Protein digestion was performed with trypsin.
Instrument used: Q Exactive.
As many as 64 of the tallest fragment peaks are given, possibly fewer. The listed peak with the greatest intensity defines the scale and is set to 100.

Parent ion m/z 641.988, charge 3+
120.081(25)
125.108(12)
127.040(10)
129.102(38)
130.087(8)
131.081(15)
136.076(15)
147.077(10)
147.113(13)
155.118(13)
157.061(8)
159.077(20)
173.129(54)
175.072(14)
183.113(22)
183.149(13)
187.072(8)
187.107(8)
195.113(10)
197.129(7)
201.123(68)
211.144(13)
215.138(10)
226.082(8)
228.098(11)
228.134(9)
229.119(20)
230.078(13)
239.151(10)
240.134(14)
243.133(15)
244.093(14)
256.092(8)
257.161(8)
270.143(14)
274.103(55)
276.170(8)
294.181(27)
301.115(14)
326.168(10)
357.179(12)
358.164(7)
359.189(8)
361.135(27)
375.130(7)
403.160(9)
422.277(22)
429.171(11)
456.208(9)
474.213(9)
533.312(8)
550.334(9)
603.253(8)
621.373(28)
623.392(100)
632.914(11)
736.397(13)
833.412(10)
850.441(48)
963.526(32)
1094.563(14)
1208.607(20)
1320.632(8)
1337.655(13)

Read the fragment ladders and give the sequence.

The precursor is at m/z 641.988, its charge is 3+, and its neutral mass is 1922.942 Da.

y series, C-terminal end first, starting from the mass of water plus a proton (19.018):
y1 147.113: +128.095 = K
y2 294.181: +147.068 = F
y3 422.277: +128.096 = K
y4 550.334: +128.057 = Q
y5 621.373: +71.039 = A
y6 736.397: +115.024 = D
y7 850.441: +114.044 = N
y8 963.526: +113.085 = L/I
y9 1094.563: +131.037 = M
y10 1208.607: +114.044 = N
y11 1337.655: +129.048 = E
Beyond the last y ion, up to the whole peptide (MH+): 586.29 = an unassigned stretch

b-ion ladder, read starting at the N-terminus, from a single proton (1.007):
b2 201.123: +200.116 = possibly L/I + S, or T + V (order not shown)
b4 359.189: +158.066 = possibly A + S, or G + T (order not shown)

b 359.189 plus y 1337.655 differs from the neutral mass plus two protons by 228.11 = possibly D + L/I, or E + V, or M + P (order not shown)

Result: [200.116 Da][158.066 Da][228.11 Da]ENMLNDAQKFK, incomplete where a mass is shown. Read L as L or I.

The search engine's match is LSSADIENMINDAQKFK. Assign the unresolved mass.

LS weighs 200.116, for the gap of 200.116.
SA weighs 158.069, for the gap of 158.066.
DI weighs 228.111, for the gap of 228.11.
The whole peptide comes to 1922.941 Da, against 1922.942 measured.

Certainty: 99%
Annotated peaks: 147.113 [y1], 294.181 [y2], 422.277 [y3], 550.334 [y4], 621.373 [y5], 736.397 [y6], 850.441 [y7], 963.526 [y8], 1094.563 [y9], 1208.607 [y10], 1337.655 [y11], 201.123 [b2], 359.189 [b4], 129.102 [y1-18], 130.087 [y1-17], 276.170 [y2-18], 533.312 [y4-17], 833.412 [y7-17], 1320.632 [y11-17], 183.113 [b2-18], 270.143 [b3-18], 456.208 [b5-18], 173.129 [a2], 131.081 [internal-SA-28], 147.077 [internal-SS-28], 157.061 [internal-SS-18], 159.077 [internal-SA], 175.072 [internal-SS], 187.072 [internal-AD], 215.138 [internal-IE-28], 226.082 [internal-EN-18], 228.134 [internal-IN], 229.119 [internal-DI], 230.078 [internal-ND], 243.133 [internal-IE], 244.093 [internal-EN], 256.092 [internal-SAD-18], 257.161 [internal-QK], 274.103 [internal-SAD], 301.115 [internal-NDA], 357.179 [internal-IEN], 358.164 [internal-DIE], 361.135 [internal-SSAD], 375.130 [internal-ENM], 429.171 [internal-NDAQ], 120.081 [immonium F]